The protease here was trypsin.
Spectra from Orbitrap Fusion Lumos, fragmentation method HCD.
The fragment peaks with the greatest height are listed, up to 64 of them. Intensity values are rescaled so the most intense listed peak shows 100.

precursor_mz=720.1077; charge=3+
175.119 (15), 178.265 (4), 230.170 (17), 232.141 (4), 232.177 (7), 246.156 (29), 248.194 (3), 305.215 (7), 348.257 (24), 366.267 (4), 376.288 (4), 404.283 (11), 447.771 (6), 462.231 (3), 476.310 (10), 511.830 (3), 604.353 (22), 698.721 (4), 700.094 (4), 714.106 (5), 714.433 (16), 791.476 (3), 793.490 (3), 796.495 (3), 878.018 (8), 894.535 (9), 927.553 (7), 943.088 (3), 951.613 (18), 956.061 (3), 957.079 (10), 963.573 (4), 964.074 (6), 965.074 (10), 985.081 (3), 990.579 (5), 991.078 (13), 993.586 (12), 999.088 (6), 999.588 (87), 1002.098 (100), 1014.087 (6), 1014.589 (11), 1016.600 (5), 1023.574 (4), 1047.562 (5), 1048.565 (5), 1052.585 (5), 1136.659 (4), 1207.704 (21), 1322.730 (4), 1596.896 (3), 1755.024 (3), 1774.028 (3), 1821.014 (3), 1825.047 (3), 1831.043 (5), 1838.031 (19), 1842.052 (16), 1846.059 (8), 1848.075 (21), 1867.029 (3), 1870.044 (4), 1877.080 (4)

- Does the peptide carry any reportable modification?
  Yep: a TMTpro tag on the N-terminus, a TMTpro tag on K2 and a TMTpro tag on K7.

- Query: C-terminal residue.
  R, that is, arginine.

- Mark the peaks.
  {"y1 +R": 175.119, "y2 +A": 246.156, "y4 +SE": 462.231, "y5 +K[+304.2071]": 894.535, "y5++": 447.771, "y6 +E": 1023.574, "y7 +L": 1136.659, "y8 +A": 1207.704, "y8++": 604.353, "y9 +D": 1322.730, "y10 +K[+304.2071]": 1755.024, "y10++": 878.018, "b1 +[+304.2071]-V": 404.283, "b3 +K[+304.2071]D": 951.613, "b3++": 476.310, "b4++ +A": 511.830, "b9++": 957.079, "a1": 376.288, "prec-H2O+++": 714.106, "prec-NH3+++": 714.433, "cleaved tag": 305.215}

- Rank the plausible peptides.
  [+304.2071]-VK[+304.2071]DALEK[+304.2071]SEAR - very strong

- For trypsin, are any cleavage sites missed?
  2, after K2 and K7.

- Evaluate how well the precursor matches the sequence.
  Theory gives m/z 720.1052; the error is then +3.4 ppm.

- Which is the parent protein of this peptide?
  Myosin-6 (Myh6, Q02566), residues 861 to 871; the same sequence is also encoded elsewhere (other genes: 1).

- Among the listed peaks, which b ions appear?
  b1, b3, b4 and b9.